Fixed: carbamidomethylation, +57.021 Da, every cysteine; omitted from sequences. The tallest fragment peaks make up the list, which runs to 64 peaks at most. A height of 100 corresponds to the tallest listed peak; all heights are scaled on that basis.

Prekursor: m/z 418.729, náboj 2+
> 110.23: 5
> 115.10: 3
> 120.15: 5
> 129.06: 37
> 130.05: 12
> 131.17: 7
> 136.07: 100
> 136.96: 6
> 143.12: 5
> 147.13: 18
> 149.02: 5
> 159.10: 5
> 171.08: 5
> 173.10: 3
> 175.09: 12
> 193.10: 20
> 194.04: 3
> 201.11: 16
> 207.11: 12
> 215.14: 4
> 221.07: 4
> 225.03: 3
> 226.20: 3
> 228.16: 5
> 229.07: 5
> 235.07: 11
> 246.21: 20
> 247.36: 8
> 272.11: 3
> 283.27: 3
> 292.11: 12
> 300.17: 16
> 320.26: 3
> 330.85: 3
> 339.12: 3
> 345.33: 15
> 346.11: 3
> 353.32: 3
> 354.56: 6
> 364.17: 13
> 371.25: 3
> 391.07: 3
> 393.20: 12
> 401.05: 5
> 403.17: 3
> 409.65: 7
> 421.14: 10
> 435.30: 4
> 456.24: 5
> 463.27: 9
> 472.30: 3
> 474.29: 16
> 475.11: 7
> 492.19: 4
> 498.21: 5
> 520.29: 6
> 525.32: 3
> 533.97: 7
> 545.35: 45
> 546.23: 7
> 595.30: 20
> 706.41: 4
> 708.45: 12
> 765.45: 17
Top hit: AGYAEVVK [0.99]
Chemical formula: C38H61N9O12; Calculated mass: 835.4440 Da; Intensity explained: 50%; Bond coverage: 7 of 7; Precursor neutral mass: 835.443 Da
Identified fragments: {"129.06": "b2", "136.07": "Y immonium", "147.13": "y1", "228.16": "y2-H2O", "246.21": "y2", "292.11": "b3", "345.33": "y3", "456.24": "y4-H2O", "474.29": "y4", "475.11": "y4 iso1", "492.19": "b5", "545.35": "y5", "546.23": "y5 iso1", "708.45": "y6", "765.45": "y7"}

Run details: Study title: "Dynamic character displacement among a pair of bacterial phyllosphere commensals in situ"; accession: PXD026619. Species in the dataset: Rhizobium sp. Leaf68 and Sphingomonas sp. Leaf257. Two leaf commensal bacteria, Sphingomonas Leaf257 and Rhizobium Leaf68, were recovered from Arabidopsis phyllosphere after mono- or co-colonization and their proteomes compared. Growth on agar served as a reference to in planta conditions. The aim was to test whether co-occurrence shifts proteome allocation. Cell pellets lysed in urea with sonication, reduced, alkylated, trypsin digested, C18 desalted; analysed by nanoUPLC on Orbitrap Fusion Tribrid, 3% ACN/0.1% FA resolubilization. Proteins were cut into peptides with trypsin. Instrument: Orbitrap Fusion (fragmentation by HCD). Fragment masses are of low resolution, good to about 0.5 m/z.